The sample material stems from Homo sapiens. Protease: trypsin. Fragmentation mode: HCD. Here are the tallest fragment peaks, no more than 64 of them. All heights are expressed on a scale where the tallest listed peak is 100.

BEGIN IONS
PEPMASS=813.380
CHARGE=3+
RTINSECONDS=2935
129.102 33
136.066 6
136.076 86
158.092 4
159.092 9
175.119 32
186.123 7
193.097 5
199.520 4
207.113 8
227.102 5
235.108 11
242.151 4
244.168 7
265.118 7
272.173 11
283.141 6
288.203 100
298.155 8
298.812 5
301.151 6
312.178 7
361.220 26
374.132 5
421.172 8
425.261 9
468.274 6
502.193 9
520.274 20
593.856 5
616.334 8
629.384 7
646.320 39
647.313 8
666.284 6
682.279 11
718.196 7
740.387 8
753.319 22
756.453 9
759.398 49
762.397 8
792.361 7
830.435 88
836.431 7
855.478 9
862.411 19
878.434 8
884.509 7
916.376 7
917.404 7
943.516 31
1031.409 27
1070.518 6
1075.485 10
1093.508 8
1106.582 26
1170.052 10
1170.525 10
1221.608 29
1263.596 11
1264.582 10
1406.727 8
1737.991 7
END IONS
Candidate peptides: {"[Acetyl]-GYEQYAYDGKDYLALNEDLR": "99%"}
Mods: acetylation on the N-terminus
Explained intensity: 58%
Source protein: HLA class I histocompatibility antigen, alpha chain G (HLA-G, P17693)
Neutral mass: 2437.118 Da
Order not fixed by the main ion series: Y2-Y5, A6-D8, G9-K10, N16-D18
Peak labels: 288.203 y2; 830.435 y7; 136.076 immonium Y; 759.398 y6; 646.320 y5; 175.119 y1; 943.516 y8; 1221.608 y10; 1106.582 y9; 520.274 internal KDYL; 235.108 a2; 1170.052 y19++; 502.193 b4-H2O; 421.172 internal YEQ; 878.434 y15++; 1406.727 y12; 186.123 internal GK; 301.151 internal DGK; 374.132 b3-H2O; 158.092 y1-NH3